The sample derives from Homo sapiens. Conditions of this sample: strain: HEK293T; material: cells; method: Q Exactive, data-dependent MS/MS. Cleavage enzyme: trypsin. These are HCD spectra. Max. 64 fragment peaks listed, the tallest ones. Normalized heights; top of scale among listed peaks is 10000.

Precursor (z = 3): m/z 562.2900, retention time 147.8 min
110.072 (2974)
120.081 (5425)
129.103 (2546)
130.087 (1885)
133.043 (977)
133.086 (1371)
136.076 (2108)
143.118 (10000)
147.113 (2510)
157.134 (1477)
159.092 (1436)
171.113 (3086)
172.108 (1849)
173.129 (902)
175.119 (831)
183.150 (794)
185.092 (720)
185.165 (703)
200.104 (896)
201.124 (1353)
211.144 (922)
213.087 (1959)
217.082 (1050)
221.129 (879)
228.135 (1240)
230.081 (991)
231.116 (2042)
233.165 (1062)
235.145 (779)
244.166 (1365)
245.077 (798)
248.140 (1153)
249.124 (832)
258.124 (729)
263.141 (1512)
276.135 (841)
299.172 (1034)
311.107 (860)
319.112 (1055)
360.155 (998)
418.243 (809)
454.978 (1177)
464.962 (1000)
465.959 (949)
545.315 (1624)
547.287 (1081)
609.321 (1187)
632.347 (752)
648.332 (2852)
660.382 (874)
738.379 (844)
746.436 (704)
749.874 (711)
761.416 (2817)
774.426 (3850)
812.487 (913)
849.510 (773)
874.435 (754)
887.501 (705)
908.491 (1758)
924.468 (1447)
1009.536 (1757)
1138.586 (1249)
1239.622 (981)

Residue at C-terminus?
K, that is, lysine.

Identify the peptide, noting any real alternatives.
AVQFTETFLTERDK
Confidence: 0.99
Could also be: none close

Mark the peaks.
- 143.118: a2
- 120.081: immonium F
- 171.113: b2
- 648.332: y5
- 761.416: y6
- 129.103: y1-H2O
- 147.113: y1
- 130.087: y1-NH3
- 908.491: y7
- 1009.536: y8
- 1138.586: b10
- 547.287: b5
- 299.172: b3
- 1239.622: y10
- 418.243: y3